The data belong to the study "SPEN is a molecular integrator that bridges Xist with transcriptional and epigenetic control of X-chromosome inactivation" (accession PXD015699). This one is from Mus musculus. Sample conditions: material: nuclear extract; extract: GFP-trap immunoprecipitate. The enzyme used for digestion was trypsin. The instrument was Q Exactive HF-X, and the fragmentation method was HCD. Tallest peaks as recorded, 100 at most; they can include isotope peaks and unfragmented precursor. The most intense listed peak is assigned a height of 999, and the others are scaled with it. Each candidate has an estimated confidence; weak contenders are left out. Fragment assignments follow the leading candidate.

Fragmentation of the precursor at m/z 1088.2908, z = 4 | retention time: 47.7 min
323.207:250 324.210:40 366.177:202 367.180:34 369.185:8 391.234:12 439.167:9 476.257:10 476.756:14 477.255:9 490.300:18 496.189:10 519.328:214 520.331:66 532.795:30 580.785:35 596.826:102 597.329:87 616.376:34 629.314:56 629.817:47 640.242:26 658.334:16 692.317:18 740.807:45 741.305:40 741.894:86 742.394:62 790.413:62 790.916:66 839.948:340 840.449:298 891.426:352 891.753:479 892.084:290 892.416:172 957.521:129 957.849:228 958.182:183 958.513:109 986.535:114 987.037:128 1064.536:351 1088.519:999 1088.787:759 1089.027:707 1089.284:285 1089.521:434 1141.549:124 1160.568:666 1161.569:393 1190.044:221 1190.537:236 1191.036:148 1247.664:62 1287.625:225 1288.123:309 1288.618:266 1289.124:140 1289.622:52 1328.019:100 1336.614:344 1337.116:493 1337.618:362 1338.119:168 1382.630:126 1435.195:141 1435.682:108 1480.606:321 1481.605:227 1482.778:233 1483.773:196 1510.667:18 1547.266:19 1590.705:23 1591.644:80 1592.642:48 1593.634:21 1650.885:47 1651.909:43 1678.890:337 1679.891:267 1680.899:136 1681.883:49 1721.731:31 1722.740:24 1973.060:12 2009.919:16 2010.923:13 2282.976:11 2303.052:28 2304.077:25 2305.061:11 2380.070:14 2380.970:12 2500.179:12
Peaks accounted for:
ion	m/z
y3 +S(ph)PR	439.17
y4 +G	496.19
y6 +SG	640.24
y14	1480.61
y14 2+	740.81
y16 +LQ	1721.73
y22 2+	1190.04
y25 2+ +PPV	1336.61
y25 3+	891.43
y29 2+	1547.27
b3 +VHE	366.18
b10	1160.57
b10 2+	580.79
b11 2+ +P	629.31
b13 +PK	1482.78
b13 2+	741.89
b14 2+ +P	790.41
b15 +V	1678.89
b15 2+	839.95
b18 2+ +PPV	986.54
b26 3+	957.52
y14-H3PO4	1382.63
y15-H3PO4	1510.67
y15-NH3	1591.64
y25-H3PO4 2+	1287.63
a15	1650.89
int. PPK	323.21
int. PVPP	391.23
int. PVPPV	490.30
int. PPKPV	519.33
int. PPPTQH	658.33
int. PPK isotope	324.21
b3 isotope	367.18
int. PPKPV isotope	520.33
b11 2+ isotope	629.82
y14 2+ isotope	741.31
b13 2+ isotope	742.39
b14 2+ isotope	790.92
b15 2+ isotope	840.45
y25 3+ isotope	891.75
y25 3+ 2nd isotope	892.08
y25 3+ 3rd isotope	892.42
b26 3+ isotope	957.85
b26 3+ 2nd isotope	958.18
b26 3+ 3rd isotope	958.51
b18 2+ isotope	987.04
b10 isotope	1161.57
y22 2+ isotope	1190.54
y22 2+ 2nd isotope	1191.04
y25-H3PO4 2+ isotope	1288.12
y25-H3PO4 2+ 2nd isotope	1288.62
y25-H3PO4 2+ 3rd isotope	1289.12
y25 2+ isotope	1337.12
y25 2+ 2nd isotope	1337.62
y25 2+ 3rd isotope	1338.12
y14 isotope	1481.61
b13 isotope	1483.77
y15-NH3 isotope	1592.64
y15-NH3 2nd isotope	1593.63
b15 isotope	1679.89
b15 2nd isotope	1680.90
y16 isotope	1722.74
Ranking:
1. VHEPPREDTVPPKPVPPVPPPTQHLQPEGDVSQQSGGS(ph)PR (0.85)
Formula: C187H294N55O63P
Calculated mass: 4349.1230 Da
Backbone bonds with an ion: 12 of 39
Stretches of unproven order: V1-E3, P4-V10, P12-K13, P16-V18, P19-H24, L25-Q26, P27-Q34, S35-G36, S38-R40